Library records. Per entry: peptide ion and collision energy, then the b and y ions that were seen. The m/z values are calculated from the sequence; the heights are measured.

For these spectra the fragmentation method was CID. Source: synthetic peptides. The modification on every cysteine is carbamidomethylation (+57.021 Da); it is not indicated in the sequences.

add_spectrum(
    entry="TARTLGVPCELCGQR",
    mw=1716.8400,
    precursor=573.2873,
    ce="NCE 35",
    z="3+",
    MZ=[1019.440, 922.387, 773.385, 772.371, 762.356, 699.415, 679.831, 633.314, 600.346, 599.816, 559.758, 543.325, 520.230, 510.223, 478.753, 398.737, 360.199, 350.211],
    relInt=[6, 1, 2, 4, 3, 52, 5, 3, 7, 4, 2, 7, 7, 100, 3, 2, 5, 5],
    label=["y8", "y7", "y13++", "b14++", "y6", "b7", "b12++", "y5", "b6", "b11++", "y9++", "b5", "y4", "y8++", "b9++", "b8++", "y3", "b7++"]
)

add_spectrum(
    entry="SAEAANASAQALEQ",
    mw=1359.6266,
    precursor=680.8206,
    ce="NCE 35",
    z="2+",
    MZ=[1214.565, 1085.522, 1073.522, 1002.485, 972.438, 931.448, 901.401, 817.405, 773.342, 746.368, 702.305, 659.336, 615.273, 588.299, 544.236, 460.240, 430.193, 389.203, 359.156, 288.119, 276.119],
    relInt=[80, 80, 17, 24, 30, 66, 49, 43, 28, 100, 20, 57, 70, 47, 24, 39, 28, 15, 10, 7, 32],
    label=["b13", "b12", "y11", "y10", "b11", "y9", "b10", "y8", "b9", "y7", "b8", "y6", "b7", "y5", "b6", "y4", "b5", "y3", "b4", "b3", "y2"]
)

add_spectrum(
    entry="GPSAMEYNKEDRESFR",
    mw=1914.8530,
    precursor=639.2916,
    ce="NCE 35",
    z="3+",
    MZ=[1222.505, 1107.478, 881.397, 871.378, 837.881, 802.362, 754.328, 736.842, 694.363, 672.321, 590.789, 573.234, 538.262, 533.767, 469.720, 444.191, 409.219, 405.199, 347.685, 313.151, 242.114],
    relInt=[2, 5, 100, 2, 74, 98, 3, 62, 6, 37, 10, 2, 3, 2, 3, 2, 3, 23, 13, 3, 2],
    label=["b11", "b10", "y14++", "b15++", "y13++", "y12++", "b13++", "y11++", "y5", "y10++", "y9++", "b6", "y4", "y8++", "y7++", "b5", "y3", "y6++", "y5++", "b4", "b3"]
)

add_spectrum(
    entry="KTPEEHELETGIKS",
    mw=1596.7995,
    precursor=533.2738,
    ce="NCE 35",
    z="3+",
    MZ=[1142.569, 1013.526, 876.467, 851.389, 747.425, 746.886, 735.360, 722.347, 684.836, 682.838, 636.309, 634.341, 626.296, 597.786, 585.288, 571.788, 547.262, 507.267, 505.298, 482.740, 456.245, 438.737, 426.198, 404.250, 361.677, 347.229, 234.145, 230.150],
    relInt=[2, 2, 8, 2, 26, 7, 97, 4, 100, 37, 3, 13, 16, 5, 1, 13, 8, 7, 16, 11, 12, 5, 11, 6, 6, 2, 9, 5],
    label=["y10", "y9", "y8", "b7", "y7", "b13++", "y13++", "b6", "y12++", "b12++", "y11++", "y6", "b11++", "b10++", "b5", "y10++", "b9++", "y9++", "y5", "b8++", "b4", "y8++", "b7++", "y4", "b6++", "y3", "y2", "b2"]
)